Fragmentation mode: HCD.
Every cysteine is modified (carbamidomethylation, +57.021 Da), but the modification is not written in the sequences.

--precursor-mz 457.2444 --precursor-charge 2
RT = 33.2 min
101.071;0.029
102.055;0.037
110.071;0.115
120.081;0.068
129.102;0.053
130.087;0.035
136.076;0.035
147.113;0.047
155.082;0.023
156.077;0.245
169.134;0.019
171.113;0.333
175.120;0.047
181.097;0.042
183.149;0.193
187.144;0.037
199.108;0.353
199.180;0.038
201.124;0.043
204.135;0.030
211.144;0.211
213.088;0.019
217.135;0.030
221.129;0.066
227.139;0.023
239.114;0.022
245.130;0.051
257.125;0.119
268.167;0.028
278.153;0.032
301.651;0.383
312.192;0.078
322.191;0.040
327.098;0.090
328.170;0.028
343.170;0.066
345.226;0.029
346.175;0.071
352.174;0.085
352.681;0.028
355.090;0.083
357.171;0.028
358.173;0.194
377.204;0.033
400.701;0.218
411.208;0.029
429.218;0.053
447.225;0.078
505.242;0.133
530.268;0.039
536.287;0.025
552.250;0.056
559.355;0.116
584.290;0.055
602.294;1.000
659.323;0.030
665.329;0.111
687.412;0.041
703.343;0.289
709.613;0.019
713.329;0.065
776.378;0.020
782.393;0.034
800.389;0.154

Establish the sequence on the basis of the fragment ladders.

The neutral mass is 912.474 Da for the 2+ precursor at m/z 457.2444.

Starting from water plus a proton (19.018), the y series reads from the C-terminus:
y1 156.077: +137.059 = H
y2 257.125: +101.048 = T
y3 358.173: +101.048 = T
y4 505.242: +147.069 = F
y5 602.294: +97.052 = P
y6 703.343: +101.049 = T
y7 800.389: +97.046 = P
From the last y ion to the intact peptide (MH+): 113.09 = L/I

The b ladder begins at 1.007 (a proton) and is read from the N-terminus:
b2 211.144: +210.137 = possibly L/I + P (order not shown)
b3 312.192: +101.048 = T

We match the spectrum to LPTPFTTH, calculated mass 912.471 Da. These steps cannot tell L from I.

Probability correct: 99%
Ion assignments:
m/z 602.294: y(5)
m/z 301.651: y(5)++
m/z 199.108: int(PT)
m/z 171.113: int(PT-CO)
m/z 703.343: y(6)
m/z 156.077: y(1)
m/z 400.701: y(7)++
m/z 211.144: b(2)
m/z 358.173: y(3)
m/z 183.149: a(2)
m/z 800.389: y(7)
m/z 505.242: y(4)
m/z 257.125: y(2)
m/z 110.071: Imm-H
m/z 352.174: y(6)++
m/z 312.192: b(3)
m/z 447.225: int(TPFT)
m/z 346.175: int(TPF)
m/z 120.081: Imm-F
m/z 343.170: y(6)-H2O++
m/z 245.130: int(PF)
m/z 181.097: int(PT-H2O)
m/z 217.135: int(PF-CO)
m/z 239.114: y(2)-H2O